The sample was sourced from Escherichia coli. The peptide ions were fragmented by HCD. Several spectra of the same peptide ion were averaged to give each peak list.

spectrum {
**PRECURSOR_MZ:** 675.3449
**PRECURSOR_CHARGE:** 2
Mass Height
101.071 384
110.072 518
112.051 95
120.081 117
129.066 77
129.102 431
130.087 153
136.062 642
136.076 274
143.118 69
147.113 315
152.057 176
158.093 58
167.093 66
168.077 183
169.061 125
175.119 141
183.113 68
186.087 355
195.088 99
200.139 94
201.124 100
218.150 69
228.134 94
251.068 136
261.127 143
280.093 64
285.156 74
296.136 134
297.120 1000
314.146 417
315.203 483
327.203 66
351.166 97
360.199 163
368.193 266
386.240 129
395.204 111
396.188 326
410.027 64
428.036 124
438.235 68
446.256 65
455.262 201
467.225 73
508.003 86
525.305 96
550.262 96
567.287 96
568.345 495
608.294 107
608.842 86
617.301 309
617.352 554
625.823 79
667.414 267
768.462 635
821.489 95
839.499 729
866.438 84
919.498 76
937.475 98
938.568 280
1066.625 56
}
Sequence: QGQVATVLS[Phospho]APAK, almost certain, 99%
Intensity explained: 61% | Protein: Bifunctional aspartokinase/homoserine dehydrogenase 1 (thrA, P00561) | Location: 30-42 | Species: Escherichia coli | Residues the ladder does not order: Q1-G2, T6-S9
Explained peaks: y_1 147.113; y_2 218.150; y_3 315.203; y_4 386.240; y_8 866.438; y_9 937.475; b_2 186.087; b_3 314.146; y_1-H2O 129.102; y_1-NH3 130.087; y_2-H2O 200.139; y_2-NH3 201.124; y_5-H3PO4 455.262; y_6-H3PO4 568.345; y_7-H3PO4 667.414; y_8-H3PO4 768.462; y_9-H3PO4 839.499; y_10-H3PO4 938.568; y_11-H3PO4 1066.625; b_2-H2O 168.077; b_2-NH3 169.061; b_3-H2O 296.136; b_3-NH3 297.120; b_4-H2O 395.204; b_4-NH3 396.188; b_5-NH3 467.225; b_6-H2O 567.287; a_1 101.071; a_2 158.093; int QV 228.134; int GQV 285.156